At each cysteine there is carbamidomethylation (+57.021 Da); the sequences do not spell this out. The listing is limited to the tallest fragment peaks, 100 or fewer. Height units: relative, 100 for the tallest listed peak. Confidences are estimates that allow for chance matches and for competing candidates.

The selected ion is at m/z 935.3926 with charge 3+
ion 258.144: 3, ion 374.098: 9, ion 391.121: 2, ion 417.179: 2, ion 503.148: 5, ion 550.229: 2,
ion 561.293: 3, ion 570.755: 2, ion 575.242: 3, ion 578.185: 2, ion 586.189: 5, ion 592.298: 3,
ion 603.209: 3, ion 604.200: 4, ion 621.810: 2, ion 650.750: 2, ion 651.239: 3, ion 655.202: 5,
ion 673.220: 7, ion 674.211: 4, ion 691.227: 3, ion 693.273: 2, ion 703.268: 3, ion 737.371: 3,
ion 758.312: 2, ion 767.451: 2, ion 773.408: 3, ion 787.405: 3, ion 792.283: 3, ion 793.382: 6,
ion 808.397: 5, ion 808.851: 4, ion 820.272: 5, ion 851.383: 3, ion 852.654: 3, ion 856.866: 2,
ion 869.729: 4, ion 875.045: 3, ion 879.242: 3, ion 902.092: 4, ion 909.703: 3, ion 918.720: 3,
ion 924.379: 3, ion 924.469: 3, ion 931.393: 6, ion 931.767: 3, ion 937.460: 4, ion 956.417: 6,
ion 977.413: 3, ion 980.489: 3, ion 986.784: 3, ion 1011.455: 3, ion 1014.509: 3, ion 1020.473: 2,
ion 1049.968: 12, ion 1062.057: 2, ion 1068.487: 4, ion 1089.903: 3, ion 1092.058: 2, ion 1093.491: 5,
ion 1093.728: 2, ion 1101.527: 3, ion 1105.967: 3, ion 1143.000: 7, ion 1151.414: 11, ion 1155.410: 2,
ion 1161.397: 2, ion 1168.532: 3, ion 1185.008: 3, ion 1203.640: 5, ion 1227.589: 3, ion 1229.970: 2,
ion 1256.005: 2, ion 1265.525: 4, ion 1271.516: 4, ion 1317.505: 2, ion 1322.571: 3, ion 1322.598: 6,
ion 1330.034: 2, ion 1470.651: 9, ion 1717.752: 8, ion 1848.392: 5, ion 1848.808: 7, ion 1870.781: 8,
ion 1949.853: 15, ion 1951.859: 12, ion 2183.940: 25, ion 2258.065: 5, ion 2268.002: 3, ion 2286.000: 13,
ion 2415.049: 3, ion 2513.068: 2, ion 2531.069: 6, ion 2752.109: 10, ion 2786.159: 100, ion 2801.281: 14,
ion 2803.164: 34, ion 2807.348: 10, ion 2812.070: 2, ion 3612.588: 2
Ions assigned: 1322.571: y12 | 808.851: y14++ +FF | 1717.752: y15 +T | 1848.808: y16 +M | 1949.853: y17 +T | 2183.940: y19 +SF | 1143.000: y20++ +T | 391.121: b3 +QM[+15.9949]D | 258.144: y2-H2O | 2268.002: y20-NH3 | 1330.034: y23-NH3++ | 374.098: b3-NH3 | 503.148: b4-NH3 | 603.209: b5-H2O | 604.200: b5-NH3 | 691.227: b6-NH3 | 1271.516: b11-CH4SO | 1317.505: b11-H2O | 1256.005: b22-H2O++
Peptide candidates:
1. QM[+15.9949]DETSFTMTFFGQGYSHGTCVEK, 90%
Molecular formula: C120H174N30O42S3
Monoisotopic mass: 2803.1564 Da
Share of listed intensity explained: 19%
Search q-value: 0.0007
Precursor neutral mass: 2803.156 Da

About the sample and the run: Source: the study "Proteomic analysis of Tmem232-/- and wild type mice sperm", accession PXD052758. The origin of the sample is Mus musculus. Sample details: material: sperm from caudal epididymis; time: 8 weeks old; multiplexed genotypes: Tmem232 knockout and wild type. The protease here was trypsin. Data were collected on timsTOF Pro. Multiply charged fragments may be listed at their singly charged m/z, since the data were charge-deconvoluted.